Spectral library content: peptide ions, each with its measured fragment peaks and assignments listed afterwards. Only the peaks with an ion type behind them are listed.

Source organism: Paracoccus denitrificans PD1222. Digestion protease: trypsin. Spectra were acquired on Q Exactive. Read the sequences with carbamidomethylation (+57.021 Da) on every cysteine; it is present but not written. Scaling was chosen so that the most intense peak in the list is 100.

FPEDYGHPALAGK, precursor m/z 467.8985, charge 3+
110.07:33 imm H
120.08:100 imm F
129.10:16 y1-H2O
130.09:9 y1-NH3
136.08:13 imm Y
147.11:10 y1
169.10:8 int(PA)
186.12:6 y2-H2O
199.11:13 int(PE-CO)
204.13:16 y2
217.13:9 a2
227.10:10 int(PE)
242.15:7 int(LAG)
275.17:14 y3
278.68:19 y6++
282.18:6 int(PAL)
342.13:11 int(PED)
353.22:5 int(PALA)
388.26:9 y4
418.88:17 y12+++
457.25:7 y9++
459.29:9 y5
514.76:7 y10++
556.35:37 y6
570.28:7 y11-H2O++
579.29:8 y11++
627.81:7 y12++
699.27:10 int(PEDYGH)
750.42:6 y8
1028.51:5 y10
Reliability: 0.99

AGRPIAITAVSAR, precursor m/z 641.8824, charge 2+
101.07:22 a2
112.09:11 imm R-NH3
129.07:7 b2
143.12:7 int(AV-CO)
158.09:19 y1-NH3
171.11:9 int(AV)
175.12:64 y1
183.15:11 int(PI-CO)
211.15:8 int(PI)
285.17:100 b3
499.81:7 y10++
604.35:23 y6
717.43:22 y7
788.46:19 y8
998.60:81 y10
Reliability: 0.99